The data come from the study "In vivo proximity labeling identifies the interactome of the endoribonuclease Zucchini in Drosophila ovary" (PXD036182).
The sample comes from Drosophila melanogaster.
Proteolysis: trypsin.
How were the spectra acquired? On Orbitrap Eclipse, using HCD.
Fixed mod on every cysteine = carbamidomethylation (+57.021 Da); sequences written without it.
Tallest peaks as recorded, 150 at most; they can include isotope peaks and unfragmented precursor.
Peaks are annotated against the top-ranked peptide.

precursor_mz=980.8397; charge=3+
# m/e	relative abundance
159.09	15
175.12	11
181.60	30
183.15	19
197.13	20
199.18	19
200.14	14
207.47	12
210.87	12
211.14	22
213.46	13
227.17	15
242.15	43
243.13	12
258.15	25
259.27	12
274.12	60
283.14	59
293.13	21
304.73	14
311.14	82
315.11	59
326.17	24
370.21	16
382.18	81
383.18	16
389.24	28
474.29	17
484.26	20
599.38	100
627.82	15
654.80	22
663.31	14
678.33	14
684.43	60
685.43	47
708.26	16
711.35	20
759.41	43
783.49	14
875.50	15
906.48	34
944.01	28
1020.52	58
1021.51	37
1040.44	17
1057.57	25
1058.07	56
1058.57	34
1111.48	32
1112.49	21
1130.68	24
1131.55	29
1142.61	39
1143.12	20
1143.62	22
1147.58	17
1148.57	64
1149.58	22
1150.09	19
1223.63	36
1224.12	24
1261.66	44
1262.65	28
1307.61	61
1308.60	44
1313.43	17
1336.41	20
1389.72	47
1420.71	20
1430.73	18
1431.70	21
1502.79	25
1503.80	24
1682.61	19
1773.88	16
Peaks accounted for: 389.24 y3 +LEK, 599.38 y5 +PL, 759.41 y6 +C, 906.48 y7 +F, 1020.52 y8 +N, 1148.57 y9 +Q, 1261.66 y10 +L, 1389.72 y11 +Q, 1502.79 y12 +I, 274.12 b2 +IC, 1040.44 b8, 1111.48 b9 +A, 258.15 y2-H2O, 1131.55 y9-NH3, 1307.61 b11-H2O, 370.21 int(QLQ), 484.26 int(CPLL), 1021.51 y8 isotope, 1112.49 b9 isotope, 1149.58 y9 isotope, 1262.65 y10 isotope, 1308.60 b11-H2O isotope, 1503.80 y12 isotope
Putative IDs:
1. ICIDFYNNALTIIQLQNFCPLLEK (very high)
Modified residues: only the fixed ones; Elemental formula: C134H210N32O38S2; Monoisotopic mass: 2939.4925 Da; Precursor error: +1.6 ppm; Matched intensity: 39%; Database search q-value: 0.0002; Neutral mass: 2939.497 Da; Order taken from the database: I1-C2, I3-N8, L10-I12, P20-L21, L22-K24